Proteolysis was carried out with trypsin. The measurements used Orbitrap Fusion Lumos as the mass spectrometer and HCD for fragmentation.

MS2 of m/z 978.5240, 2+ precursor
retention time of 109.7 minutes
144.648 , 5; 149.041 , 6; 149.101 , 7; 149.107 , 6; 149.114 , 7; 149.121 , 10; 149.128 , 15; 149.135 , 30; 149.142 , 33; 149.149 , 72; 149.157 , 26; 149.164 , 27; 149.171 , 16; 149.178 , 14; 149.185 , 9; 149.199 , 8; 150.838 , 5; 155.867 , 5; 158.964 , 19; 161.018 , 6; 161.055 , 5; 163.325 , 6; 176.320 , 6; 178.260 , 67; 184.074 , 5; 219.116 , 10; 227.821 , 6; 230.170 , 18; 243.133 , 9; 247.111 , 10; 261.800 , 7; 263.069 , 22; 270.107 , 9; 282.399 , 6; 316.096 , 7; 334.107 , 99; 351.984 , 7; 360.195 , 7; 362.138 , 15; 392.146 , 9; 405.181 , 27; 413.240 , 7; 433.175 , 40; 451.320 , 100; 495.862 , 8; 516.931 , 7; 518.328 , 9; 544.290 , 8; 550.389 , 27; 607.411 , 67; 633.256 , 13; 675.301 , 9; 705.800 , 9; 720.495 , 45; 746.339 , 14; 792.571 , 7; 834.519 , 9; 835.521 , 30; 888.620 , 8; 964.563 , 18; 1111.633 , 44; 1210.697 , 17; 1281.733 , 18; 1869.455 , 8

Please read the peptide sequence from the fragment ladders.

For precursor m/z 978.5240 and charge 2+: neutral mass 1955.033 Da.

Starting from water plus a proton (19.018), the y series reads from the C-terminus:
y1 451.320: +432.302 = K(+304.21)
y2 550.389: +99.069 = V
y3 607.411: +57.022 = G
y4 720.495: +113.084 = L/I
y5 835.521: +115.026 = D
y6 964.563: +129.042 = E
y7 1111.633: +147.070 = F
y8 1210.697: +99.064 = V
y9 1281.733: +71.036 = A
Interval from the last y ion to the full peptide (MH+): 674.31 = a gap that this step does not resolve

Start at 1.007 (a proton) and follow the b series from the N-terminus:
b(n) 334.107: +333.100 = a gap that fits M(+15.99) + W (order open)
b(n) 433.175: +99.068 = V
b(n) 675.301: +242.126 = a gap that fits E + L/I (order open)
b(n) 746.339: +71.038 = A

These steps get as far as [333.100 Da]V[242.126 Da]AVFEDLGVK(+304.21), leaving the gaps open. Any L could be I.

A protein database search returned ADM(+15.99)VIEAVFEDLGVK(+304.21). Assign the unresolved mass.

ADM(+15.99) accounts for the 333.100 gap (calc. 333.099).
IE accounts for the 242.126 gap (calc. 242.127).
Calculated mass 1955.025 Da; observed 1955.033 Da.

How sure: high
Peak identities: 451.320: y1, 550.389: y2, 607.411: y3, 720.495: y4, 835.521: y5, 964.563: y6, 1111.633: y7, 1210.697: y8, 1281.733: y9, 334.107: b3, 433.175: b4, 675.301: b6, 746.339: b7, 270.107: b3-CH4SO, 316.096: b3-H2O, 405.181: a4, 219.116: int M(+15.99)V-CO, 243.133: int IE, 247.111: int M(+15.99)V, 263.069: int DM(+15.99), 360.195: int M(+15.99)VI, 362.138: int DM(+15.99)V, 392.146: int FED, 413.240: int VIEA